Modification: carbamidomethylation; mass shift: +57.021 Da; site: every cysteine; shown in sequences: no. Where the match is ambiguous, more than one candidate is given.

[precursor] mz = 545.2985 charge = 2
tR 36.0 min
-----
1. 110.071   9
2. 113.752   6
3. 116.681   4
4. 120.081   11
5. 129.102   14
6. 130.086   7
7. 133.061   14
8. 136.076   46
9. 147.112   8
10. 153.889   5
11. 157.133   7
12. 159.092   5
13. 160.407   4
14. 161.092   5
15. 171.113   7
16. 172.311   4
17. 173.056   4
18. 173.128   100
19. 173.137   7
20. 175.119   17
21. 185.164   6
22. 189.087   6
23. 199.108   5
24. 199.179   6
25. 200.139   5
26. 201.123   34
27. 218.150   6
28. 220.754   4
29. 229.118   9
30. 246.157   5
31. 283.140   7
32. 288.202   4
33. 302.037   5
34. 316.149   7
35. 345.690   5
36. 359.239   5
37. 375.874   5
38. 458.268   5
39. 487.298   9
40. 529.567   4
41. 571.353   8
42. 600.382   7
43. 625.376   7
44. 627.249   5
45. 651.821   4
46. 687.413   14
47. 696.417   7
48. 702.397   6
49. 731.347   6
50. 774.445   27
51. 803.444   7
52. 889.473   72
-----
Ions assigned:
- 173.128: a2
- 175.119: y1
- 201.123: b2
- 229.118: LD internal
- 246.157: y2
- 316.149: b3
- 359.239: y3
- 487.298: y4
- 600.382: y5
- 687.413: y6
- 774.445: y7
- 889.473: y8
Candidate peptides:
  SLDSSLQLAR (almost certain)
Chemical formula: C45H80N14O17 | Calculated mass: 1088.5826 Da | Precursor error: -0.1 ppm | Source protein: Sensor histidine kinase MtrB (mtrB, P9WGK9) | Protein's organism: Mycobacterium tuberculosis

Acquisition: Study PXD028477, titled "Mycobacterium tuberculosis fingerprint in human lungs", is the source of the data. The study covers Homo sapiens and Mycobacterium tuberculosis H37Rv. Recorded for this sample: material: exhaled breath condensate; extract: total protein, trypsin digest. Peptides were generated by digestion with trypsin. What were the spectra measured on? Q Exactive HF-X.